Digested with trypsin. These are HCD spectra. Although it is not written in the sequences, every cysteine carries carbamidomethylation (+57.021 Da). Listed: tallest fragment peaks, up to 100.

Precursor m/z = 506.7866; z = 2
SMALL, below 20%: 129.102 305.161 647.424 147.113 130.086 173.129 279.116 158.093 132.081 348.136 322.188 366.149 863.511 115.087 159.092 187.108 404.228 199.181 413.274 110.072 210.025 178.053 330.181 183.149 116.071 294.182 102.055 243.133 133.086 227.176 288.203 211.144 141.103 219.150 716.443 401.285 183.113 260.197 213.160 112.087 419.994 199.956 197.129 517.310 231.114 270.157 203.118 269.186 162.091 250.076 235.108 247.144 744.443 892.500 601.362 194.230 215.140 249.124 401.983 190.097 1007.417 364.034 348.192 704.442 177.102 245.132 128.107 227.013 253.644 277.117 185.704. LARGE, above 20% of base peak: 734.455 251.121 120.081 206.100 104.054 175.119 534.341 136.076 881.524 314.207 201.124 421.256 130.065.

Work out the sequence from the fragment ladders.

The 2+ precursor ion, m/z 506.7866, has neutral mass 1011.559 Da.

y series, reading in from the C-terminus, initial value water plus a proton (19.018):
y1 175.119: +156.101 = R
y2 322.188: +147.069 = F
y3 421.256: +99.068 = V
y4 534.341: +113.085 = L/I
y5 647.424: +113.083 = L/I
y6 734.455: +87.031 = S
y7 881.524: +147.069 = F
Interval from the last y ion to the full peptide (MH+): 131.04 = M

b series, read from the N-terminus, beginning at a proton (1.007):
b2 279.116: +278.109 = possibly D + Y, or F + M
b3 366.149: +87.033 = S

Matched to MFSLLVFR, 1011.558 Da calc. Telling L from I takes more than these masses.

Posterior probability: 99%
Fragment assignments: imm. M = 104.054 | imm. R-NH3 = 112.087 | imm. F = 120.081 | y1-NH3+ = 158.093 | int. SL-CO = 173.129 | y1+ = 175.119 | int. SL-H2O = 183.113 | int. LL-CO = 199.181 | int. SL = 201.124 | int. LV = 213.160 | int. VF-CO = 219.150 | int. LL = 227.176 | int. FS = 235.108 | int. VF = 247.144 | a2+ = 251.121 | b2+ = 279.116 | y2-NH3+ = 305.161 | int. SLL = 314.207 | y2+ = 322.188 | int. FSL-H2O = 330.181 | b3-H2O+ = 348.136 | int. FSL = 348.192 | b3+ = 366.149 | y3-NH3+ = 404.228 | int. SLLV = 413.274 | y3+ = 421.256 | y4-NH3+ = 517.310 | y4+ = 534.341 | y5+ = 647.424 | y6-H2O+ = 716.443 | y6+ = 734.455 | y7-H2O+ = 863.511 | y7+ = 881.524